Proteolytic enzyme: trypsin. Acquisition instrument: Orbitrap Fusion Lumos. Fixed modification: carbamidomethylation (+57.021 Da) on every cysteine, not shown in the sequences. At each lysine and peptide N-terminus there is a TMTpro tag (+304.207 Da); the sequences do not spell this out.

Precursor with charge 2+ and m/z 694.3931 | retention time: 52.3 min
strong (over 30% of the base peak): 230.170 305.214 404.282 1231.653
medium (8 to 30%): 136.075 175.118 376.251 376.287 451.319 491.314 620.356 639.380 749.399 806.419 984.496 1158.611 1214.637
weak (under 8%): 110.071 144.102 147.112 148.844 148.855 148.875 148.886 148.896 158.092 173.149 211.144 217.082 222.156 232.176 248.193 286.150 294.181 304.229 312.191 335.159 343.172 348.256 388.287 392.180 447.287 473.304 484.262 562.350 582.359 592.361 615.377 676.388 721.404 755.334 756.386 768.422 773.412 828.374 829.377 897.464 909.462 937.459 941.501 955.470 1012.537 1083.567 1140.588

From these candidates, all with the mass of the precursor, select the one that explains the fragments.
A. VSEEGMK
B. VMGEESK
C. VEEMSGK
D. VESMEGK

Choose A, VSEEGMK. Totals of matched b and y ions: 12 for A, 4 for B, 4 for C and 6 for D.

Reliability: 99%
Peak assignments:
tag ion	305.214
b1	404.282
y1	451.319
a1	376.287
b4	749.399
y3	639.380
b5	806.419
b3	620.356
y6	984.496
b2	491.314
y4	768.422
y2	582.359
b6	937.459
a6	909.462
a3	592.361
y5	897.464
a4	721.404
b2-18	473.304